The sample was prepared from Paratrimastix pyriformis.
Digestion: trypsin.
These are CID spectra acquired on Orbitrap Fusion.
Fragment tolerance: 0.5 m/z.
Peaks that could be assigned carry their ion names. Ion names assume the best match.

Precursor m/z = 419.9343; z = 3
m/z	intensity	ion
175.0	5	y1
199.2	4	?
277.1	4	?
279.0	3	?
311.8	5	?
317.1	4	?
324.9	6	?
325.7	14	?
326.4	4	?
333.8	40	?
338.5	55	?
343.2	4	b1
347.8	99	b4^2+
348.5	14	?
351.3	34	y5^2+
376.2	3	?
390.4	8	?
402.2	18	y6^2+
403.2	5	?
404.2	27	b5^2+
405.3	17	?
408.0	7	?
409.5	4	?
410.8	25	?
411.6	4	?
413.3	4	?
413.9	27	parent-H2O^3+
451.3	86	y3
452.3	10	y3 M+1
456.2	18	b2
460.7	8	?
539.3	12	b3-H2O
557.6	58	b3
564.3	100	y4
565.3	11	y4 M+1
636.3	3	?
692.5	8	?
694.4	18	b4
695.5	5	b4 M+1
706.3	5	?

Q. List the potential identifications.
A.
1) [+229.1629]-LLTHLIYR (confidence 99%)